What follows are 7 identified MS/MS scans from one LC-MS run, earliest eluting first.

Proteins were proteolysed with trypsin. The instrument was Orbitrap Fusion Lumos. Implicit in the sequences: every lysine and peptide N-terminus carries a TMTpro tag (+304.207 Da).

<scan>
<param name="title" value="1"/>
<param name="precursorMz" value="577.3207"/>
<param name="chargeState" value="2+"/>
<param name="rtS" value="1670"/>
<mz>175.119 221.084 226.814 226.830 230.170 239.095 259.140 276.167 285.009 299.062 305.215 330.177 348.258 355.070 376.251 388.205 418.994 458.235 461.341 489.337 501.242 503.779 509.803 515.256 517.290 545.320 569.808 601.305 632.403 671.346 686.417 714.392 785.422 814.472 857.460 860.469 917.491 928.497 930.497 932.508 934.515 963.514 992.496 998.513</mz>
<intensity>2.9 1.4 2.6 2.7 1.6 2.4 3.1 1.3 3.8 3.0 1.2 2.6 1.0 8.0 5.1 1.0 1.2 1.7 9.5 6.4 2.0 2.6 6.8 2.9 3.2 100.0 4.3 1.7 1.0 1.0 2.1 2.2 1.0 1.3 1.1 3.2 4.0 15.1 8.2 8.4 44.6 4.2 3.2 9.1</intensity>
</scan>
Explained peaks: 175.119 (y1) | 276.167 (y2) | 376.251 (b1) | 489.337 (b2) | 259.140 (y2-NH3) | 501.242 (y4-NH3) | 601.305 (y5-CH4SO) | 714.392 (y6-CH4SO) | 686.417 (b4-CH4SO) | 814.472 (b5-CH4SO) | 860.469 (b5-H2O) | 348.258 (a1) | 461.341 (a2) | 545.320 (parent-CH4SO 2+) | 305.215 (intact tag)
ID: AIM[Oxidation]NQTR
P(correct): 0.90
Not ruled out: -
Precursor mass error: +2.0 ppm
Order not fixed by the main ion series: M3-Q5

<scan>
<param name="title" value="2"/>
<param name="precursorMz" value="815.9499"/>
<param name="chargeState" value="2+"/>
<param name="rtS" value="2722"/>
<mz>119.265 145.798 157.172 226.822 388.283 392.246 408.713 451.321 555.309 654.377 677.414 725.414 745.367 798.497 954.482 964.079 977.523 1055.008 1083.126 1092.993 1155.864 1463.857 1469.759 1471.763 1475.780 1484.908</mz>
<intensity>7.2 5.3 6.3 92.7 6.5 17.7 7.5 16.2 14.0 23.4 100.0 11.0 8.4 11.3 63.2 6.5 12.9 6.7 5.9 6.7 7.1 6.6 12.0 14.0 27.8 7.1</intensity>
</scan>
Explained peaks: 451.321 (y1) | 677.414 (y3) | 977.523 (y6) | 392.246 (b1) | 555.309 (b2) | 654.377 (b3) | 725.414 (b4) | 954.482 (b6)
ID: SYVANDPEK
P(correct): 0.99
Not ruled out: -
Precursor mass error: -0.4 ppm
Order not fixed by the main ion series: N5-D6, P7-E8

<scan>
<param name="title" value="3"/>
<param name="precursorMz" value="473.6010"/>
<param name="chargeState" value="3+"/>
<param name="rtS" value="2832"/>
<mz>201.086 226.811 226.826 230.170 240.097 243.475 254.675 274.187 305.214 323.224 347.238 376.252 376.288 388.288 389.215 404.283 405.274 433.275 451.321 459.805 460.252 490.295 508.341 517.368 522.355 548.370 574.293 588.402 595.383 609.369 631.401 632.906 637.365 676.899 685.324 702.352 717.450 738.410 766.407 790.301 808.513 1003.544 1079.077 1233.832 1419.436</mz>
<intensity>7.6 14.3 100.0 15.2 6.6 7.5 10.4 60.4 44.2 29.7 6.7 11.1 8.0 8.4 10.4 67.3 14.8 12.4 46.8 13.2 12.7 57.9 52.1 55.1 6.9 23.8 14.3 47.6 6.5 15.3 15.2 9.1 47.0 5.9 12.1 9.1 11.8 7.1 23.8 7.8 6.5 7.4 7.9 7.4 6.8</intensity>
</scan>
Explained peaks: 274.187 (y2) | 389.215 (y3) | 460.252 (y4) | 574.293 (y5) | 702.352 (y6) | 404.283 (b1) | 517.368 (b2) | 588.402 (b3) | 717.450 (b4) | 685.324 (y6-NH3) | 376.288 (a1) | 305.214 (intact tag)
ID: VLAEQNADVR
P(correct): 0.99
Not ruled out: -
Precursor mass error: -2.7 ppm
Order not fixed by the main ion series: V9-R10

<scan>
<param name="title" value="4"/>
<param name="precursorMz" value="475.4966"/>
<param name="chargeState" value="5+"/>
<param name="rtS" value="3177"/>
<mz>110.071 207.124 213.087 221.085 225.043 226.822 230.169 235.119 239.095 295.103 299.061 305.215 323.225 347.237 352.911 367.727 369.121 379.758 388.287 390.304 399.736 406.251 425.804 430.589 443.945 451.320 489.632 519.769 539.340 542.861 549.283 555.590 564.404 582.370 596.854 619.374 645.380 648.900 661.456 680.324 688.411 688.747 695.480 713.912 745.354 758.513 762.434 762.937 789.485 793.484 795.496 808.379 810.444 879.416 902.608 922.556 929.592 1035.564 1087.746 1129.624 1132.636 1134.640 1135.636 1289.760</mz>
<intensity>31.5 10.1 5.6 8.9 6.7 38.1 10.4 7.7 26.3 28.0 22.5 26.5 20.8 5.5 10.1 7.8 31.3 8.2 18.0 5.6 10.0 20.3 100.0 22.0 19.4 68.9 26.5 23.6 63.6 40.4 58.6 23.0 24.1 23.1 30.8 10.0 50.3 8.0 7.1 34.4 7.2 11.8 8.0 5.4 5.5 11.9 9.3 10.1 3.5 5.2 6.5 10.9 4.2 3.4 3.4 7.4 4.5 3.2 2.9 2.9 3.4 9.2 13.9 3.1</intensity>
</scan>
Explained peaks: 451.320 (y1) | 564.404 (y2) | 661.456 (y3) | 758.513 (y4) | 379.758 (y4 2+) | 539.340 (y6 2+) | 596.854 (y7 2+) | 1289.760 (y8) | 645.380 (y8 2+) | 430.589 (y8 3+) | 713.912 (y9 2+) | 762.434 (y10 2+) | 425.804 (b2 2+) | 542.861 (b4 2+) | 648.900 (b6 2+) | 390.304 (a1) | 207.124 (internal-PH-CO) | 213.087 (internal-PD) | 235.119 (internal-PH) | 110.071 (immonium H) | 305.215 (intact tag) | 762.937 (y10 2+ iso1)
ID: LKPHPDYRPPLK
P(correct): 0.99
Not ruled out: -
Precursor mass error: -2.0 ppm
Order not fixed by the main ion series: L1-K2, Y7-R8

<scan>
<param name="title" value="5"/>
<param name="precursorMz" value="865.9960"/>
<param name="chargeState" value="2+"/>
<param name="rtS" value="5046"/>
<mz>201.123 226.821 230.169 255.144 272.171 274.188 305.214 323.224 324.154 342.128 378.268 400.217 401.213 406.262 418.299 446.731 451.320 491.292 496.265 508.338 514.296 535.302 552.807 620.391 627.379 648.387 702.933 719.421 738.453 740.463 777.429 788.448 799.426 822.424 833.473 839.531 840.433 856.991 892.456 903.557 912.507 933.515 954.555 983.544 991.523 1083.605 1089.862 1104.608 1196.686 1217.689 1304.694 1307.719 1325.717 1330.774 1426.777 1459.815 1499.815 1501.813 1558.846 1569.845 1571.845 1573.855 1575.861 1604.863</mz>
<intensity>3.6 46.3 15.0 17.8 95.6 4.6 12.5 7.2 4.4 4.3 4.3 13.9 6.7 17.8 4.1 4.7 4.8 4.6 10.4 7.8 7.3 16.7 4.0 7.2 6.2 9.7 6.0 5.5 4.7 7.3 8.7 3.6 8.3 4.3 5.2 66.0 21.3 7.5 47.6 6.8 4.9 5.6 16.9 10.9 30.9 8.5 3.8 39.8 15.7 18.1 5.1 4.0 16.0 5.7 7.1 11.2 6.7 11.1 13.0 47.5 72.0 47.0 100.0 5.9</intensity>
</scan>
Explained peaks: 272.171 (y2) | 401.213 (y3) | 514.296 (y4) | 627.379 (y5) | 740.463 (y6) | 839.531 (y7) | 954.555 (y8) | 1083.605 (y9) | 1196.686 (y10) | 1325.717 (y11) | 406.262 (b1) | 535.302 (b2) | 648.387 (b3) | 777.429 (b4) | 892.456 (b5) | 991.523 (b6) | 1104.608 (b7) | 1217.689 (b8) | 1330.774 (b9) | 1459.815 (b10) | 255.144 (y2-NH3) | 1307.719 (y11-H2O) | 378.268 (a1) | 620.391 (a3) | 856.991 (parent-H2O 2+) | 305.214 (intact tag)
ID: TEIEDVLILEPR
P(correct): 0.99
Not ruled out: -
Precursor mass error: -0.7 ppm
Order not fixed by the main ion series: P11-R12

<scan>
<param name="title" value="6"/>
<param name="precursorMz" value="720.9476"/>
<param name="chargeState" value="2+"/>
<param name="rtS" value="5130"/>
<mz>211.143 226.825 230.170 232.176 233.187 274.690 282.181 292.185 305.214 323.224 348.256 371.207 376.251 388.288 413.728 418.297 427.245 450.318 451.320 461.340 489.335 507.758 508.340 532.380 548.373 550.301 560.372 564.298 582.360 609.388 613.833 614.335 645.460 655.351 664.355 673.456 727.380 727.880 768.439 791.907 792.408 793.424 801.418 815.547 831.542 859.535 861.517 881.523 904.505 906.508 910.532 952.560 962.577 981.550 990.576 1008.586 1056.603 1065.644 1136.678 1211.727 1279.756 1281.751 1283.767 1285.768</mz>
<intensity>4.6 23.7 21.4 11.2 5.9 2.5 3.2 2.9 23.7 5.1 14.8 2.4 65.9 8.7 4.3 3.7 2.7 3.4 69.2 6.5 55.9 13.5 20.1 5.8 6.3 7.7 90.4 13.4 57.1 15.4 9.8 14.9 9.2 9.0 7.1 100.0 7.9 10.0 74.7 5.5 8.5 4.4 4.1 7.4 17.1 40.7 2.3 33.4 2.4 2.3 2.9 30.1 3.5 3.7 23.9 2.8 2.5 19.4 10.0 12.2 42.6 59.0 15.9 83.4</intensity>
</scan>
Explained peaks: 451.320 (y1) | 582.360 (y2) | 768.439 (y3) | 881.523 (y4) | 952.560 (y5) | 1065.644 (y6) | 376.251 (b1) | 489.335 (b2) | 560.372 (b3) | 673.456 (b4) | 859.535 (b5) | 990.576 (b6) | 348.256 (a1) | 461.340 (a2) | 532.380 (a3) | 645.460 (a4) | 831.542 (a5) | 962.577 (a6) | 371.207 (internal-ALW) | 305.214 (intact tag)
ID: ALALWMK
P(correct): 0.99
Not ruled out: -
Precursor mass error: -0.9 ppm
Order not fixed by the main ion series: none

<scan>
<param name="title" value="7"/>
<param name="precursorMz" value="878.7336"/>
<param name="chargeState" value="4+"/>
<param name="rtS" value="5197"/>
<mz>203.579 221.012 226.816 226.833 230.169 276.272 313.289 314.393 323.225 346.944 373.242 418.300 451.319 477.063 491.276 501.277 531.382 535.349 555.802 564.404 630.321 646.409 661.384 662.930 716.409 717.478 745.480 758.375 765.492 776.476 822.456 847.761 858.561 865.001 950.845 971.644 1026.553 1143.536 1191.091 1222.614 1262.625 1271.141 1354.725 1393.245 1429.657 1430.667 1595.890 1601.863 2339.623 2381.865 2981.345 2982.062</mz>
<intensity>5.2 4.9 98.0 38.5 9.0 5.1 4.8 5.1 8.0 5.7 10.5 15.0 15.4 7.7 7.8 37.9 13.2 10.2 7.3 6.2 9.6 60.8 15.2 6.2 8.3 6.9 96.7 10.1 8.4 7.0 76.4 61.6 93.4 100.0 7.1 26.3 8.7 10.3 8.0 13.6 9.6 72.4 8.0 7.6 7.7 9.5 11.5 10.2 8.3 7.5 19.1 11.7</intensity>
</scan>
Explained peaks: 501.277 (y5) | 630.321 (y6) | 758.375 (y7) | 1143.536 (y10) | 1429.657 (y13) | 1222.614 (y19 2+) | 1271.141 (y20 2+) | 847.761 (y20 3+) | 418.300 (b1) | 531.382 (b2) | 646.409 (b3) | 745.480 (b4) | 858.561 (b5) | 971.644 (b6) | 1262.625 (y20-NH3 2+) | 717.478 (a4) | 1430.667 (y13 iso1)
ID: ILDVLIPPAKNNWGQTEQQQEPSAAR
P(correct): 0.90
Not ruled out: -
Precursor mass error: -0.8 ppm
Order not fixed by the main ion series: P8-W13, G14-T16, E17-Q19, P22-R26